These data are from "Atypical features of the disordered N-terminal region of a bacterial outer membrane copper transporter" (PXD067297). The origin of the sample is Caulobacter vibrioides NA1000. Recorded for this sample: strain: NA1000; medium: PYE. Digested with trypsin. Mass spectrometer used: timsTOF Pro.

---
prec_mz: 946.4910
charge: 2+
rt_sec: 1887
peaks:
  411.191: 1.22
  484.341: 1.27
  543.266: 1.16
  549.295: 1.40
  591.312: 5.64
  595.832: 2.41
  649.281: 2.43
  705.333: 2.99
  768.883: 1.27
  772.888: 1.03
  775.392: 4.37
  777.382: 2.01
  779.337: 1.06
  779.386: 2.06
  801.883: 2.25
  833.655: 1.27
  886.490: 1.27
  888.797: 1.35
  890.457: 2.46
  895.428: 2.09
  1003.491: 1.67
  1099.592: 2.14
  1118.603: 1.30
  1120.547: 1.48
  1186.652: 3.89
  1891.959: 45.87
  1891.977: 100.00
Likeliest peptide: LKAYDDAIGGLPETTATR, probability 90%
Molecular formula: C82H134N22O29
Calculated monoisotopic mass: 1890.9687 Da
Error: -0.7 ppm
Matched intensity: 62%
Cleavages seen: 6 of 17
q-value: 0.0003
Protein: Ubiquinol-cytochrome C reductase chaperone (CCNA_01429, A0A0H3C9C4)
Position in protein: 111-128
Neutral mass: 1890.967 Da
Assigned peaks: 1891.977 precursor+, 591.312 b5+, 775.392 y7+, 1186.652 y12+, 890.457 b8+, 1099.592 b11-H2O+, 777.382 b7+, 549.295 y5+